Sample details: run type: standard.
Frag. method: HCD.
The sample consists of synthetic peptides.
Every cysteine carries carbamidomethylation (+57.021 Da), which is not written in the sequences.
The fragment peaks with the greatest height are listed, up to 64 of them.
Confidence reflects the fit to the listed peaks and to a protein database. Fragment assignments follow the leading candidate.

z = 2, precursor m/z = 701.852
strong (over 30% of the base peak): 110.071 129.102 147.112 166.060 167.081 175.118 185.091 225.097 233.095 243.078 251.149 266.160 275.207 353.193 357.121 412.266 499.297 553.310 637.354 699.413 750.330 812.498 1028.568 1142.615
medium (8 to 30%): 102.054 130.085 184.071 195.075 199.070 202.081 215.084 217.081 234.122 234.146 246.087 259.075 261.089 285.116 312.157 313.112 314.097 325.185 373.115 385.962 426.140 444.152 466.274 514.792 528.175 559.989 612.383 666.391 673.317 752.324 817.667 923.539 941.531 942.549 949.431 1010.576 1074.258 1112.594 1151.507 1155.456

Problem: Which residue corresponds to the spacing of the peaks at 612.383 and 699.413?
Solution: gap=87.030; residue=serine (S); residue mass=87.032

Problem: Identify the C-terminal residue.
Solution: The residue is lysine (K).

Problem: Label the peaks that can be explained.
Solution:
147.112  y1 +K
275.207  y2 +K
412.266  y3 +H
499.297  y4 +S
612.383  y5 +L
699.413  y6 +S
812.498  y7 +L
941.531  y8 +E
1028.568  y9 +S
514.792  y9^2
1142.615  y10 +N
261.089  b2 +EM
129.102  y1-18
130.085  y1-17
923.539  y8-18
243.078  b2-18
357.121  b3-18
444.152  b4-18
102.054  a1
233.095  a2
184.071  NS-18 internal
199.070  SE-18 internal
202.081  NS internal
217.081  SE internal
225.097  SH internal
266.160  HK internal
353.193  SHK internal
466.274  LSHK internal
110.071  imm(H)

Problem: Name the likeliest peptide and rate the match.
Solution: EMNSELSLSHKK
How sure: confident, 99%

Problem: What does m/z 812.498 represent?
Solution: Peak m/z 812.498 -> y7: the last 7 residues (LSLSHKK), charge 1+.

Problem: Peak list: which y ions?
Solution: y1, y2, y3, y4, y5, y6, y7, y8, y9 and y10.

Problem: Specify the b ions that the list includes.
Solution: b2.